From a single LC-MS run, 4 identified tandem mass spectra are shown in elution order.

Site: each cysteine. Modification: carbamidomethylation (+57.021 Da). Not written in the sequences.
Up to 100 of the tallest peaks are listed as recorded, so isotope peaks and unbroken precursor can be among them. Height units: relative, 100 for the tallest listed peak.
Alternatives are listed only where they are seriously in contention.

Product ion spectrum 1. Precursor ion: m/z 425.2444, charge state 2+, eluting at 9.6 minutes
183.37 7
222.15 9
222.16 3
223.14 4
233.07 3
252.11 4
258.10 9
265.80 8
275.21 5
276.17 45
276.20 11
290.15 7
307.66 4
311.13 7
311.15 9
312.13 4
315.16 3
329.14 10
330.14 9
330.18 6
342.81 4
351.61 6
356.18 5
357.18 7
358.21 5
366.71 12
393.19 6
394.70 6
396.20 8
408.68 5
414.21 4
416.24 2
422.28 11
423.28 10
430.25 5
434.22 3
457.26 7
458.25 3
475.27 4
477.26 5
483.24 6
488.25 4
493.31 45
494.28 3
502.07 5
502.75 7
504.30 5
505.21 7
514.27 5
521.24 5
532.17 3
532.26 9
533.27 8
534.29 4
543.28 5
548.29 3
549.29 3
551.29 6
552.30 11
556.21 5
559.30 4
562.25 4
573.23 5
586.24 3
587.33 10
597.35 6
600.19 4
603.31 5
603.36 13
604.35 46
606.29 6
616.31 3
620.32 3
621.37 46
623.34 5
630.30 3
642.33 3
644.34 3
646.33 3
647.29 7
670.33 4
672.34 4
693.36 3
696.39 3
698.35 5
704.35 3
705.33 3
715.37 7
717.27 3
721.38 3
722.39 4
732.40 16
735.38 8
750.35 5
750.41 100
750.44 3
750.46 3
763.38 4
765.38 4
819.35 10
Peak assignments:
y2 275.21
internal EQA-H2O 311.13
internal EQA 329.14
b3 357.18
y6-H2O^2 366.71
parent-H2O^2 416.24
y3 422.28
internal QAFK 475.27
y4 493.31
y5-NH3 604.35
y5 621.37
y6-H2O 732.40
y6 750.41
Best match: VEQAFKK
Probability: 99%
Alternative assignments: nothing close
Molecular formula: C39H64N10O11 | Monoisotopic mass: 848.4756 Da | Residues the ladder does not order: none

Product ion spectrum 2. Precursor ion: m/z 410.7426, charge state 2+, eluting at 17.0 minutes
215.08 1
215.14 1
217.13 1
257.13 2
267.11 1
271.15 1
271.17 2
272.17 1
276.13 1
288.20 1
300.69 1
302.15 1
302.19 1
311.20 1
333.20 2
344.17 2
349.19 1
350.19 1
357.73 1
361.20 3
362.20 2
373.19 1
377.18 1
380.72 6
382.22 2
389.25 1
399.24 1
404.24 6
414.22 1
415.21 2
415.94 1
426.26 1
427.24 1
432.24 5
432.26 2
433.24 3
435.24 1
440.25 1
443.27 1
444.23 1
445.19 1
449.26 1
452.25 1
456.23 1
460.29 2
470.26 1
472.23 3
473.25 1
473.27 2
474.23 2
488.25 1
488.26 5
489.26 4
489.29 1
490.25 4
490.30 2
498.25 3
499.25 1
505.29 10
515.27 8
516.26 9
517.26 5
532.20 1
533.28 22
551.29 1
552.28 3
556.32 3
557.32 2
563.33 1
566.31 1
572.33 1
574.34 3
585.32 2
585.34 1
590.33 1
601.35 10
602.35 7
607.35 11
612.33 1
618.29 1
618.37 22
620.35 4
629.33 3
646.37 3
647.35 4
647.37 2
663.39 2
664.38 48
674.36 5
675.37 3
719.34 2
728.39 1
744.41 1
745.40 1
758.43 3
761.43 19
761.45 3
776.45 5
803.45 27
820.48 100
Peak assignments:
y2-NH3 271.17
internal GFA 276.13
y2 288.20
a3 333.20
b3-NH3 344.17
b3 361.20
y3 389.25
a4 404.24
b4-NH3 415.21
b4 432.24
b4+i 433.24
y4 460.29
b5-H2O 515.27
b5-NH3 516.26
b5-NH3+i 517.26
b5 533.28
y5-NH3 590.33
y5 607.35
a6 618.37
b6-NH3 629.33
b6 646.37
y6-NH3 647.35
b6+i 647.37
y6 664.38
parent 820.48
Best match: RGFATLR
Probability: 99%
Alternative assignments: nothing close
Molecular formula: C36H61N13O9 | Monoisotopic mass: 819.4715 Da | Residues the ladder does not order: none

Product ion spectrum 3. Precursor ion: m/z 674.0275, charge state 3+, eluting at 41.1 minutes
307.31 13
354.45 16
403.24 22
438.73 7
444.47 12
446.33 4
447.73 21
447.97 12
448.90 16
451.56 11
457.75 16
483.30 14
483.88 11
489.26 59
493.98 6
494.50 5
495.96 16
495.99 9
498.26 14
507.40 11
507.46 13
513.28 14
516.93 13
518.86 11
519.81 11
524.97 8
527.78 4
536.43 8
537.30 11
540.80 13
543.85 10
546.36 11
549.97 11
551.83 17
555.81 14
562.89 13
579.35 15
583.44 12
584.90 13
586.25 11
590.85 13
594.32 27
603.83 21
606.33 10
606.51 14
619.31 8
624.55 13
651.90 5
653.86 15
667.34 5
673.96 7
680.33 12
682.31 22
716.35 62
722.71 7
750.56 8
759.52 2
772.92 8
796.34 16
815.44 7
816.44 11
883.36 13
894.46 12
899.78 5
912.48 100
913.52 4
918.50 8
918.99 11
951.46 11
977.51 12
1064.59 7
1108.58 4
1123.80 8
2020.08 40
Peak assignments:
y3 403.24
b9-H2O^2 438.73
b9^2 447.73
b10-H2O^2 489.26
b10^2 498.26
y9^2 513.28
b12-H2O^2 594.32
y5 619.31
b7 682.31
y6 716.35
y7 815.44
b9 894.46
y8 912.48
y17^2 918.50
y17^2+i 918.99
b10-H2O 977.51
b11 1108.58
Best match: PSTSTAHLVTLPVPTDDLR
Probability: 99%
Alternative assignments: nothing close
Molecular formula: C88H146N24O30 | Monoisotopic mass: 2019.0637 Da | Residues the ladder does not order: P1-S2, T3-H7, L8-V9, T15-D16, D17-R19

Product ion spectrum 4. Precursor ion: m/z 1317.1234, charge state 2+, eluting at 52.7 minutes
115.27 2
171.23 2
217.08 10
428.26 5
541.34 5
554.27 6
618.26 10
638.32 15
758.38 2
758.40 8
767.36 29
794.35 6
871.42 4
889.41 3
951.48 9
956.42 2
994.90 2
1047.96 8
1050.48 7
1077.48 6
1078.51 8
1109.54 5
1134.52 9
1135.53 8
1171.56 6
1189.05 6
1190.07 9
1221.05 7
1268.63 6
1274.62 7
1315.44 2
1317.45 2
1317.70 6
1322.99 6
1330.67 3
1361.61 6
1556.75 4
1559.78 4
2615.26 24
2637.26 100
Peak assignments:
b6 541.34
y6 638.32
b8 758.38
y7 767.36
b9-H2O 871.42
b9 889.41
y9 951.48
b11 1077.48
y11 1109.54
b12 1134.52
b12+i 1135.53
b14 1361.61
y15 1556.75
Best match: VSAIGLGCMGMGQVYGTALETGDAFK
Probability: 90%
Alternative assignments: nothing close
Molecular formula: C113H181N29O37S3 | Monoisotopic mass: 2632.2335 Da | Residues the ladder does not order: V1-L6, G7-C8, G10-M11, Q13-V14, G16-T17, A18-L19, T21-K26

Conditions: The origin of the sample is Caulobacter vibrioides NA1000. Proteolysis was carried out with trypsin. Spectrometer: timsTOF Pro.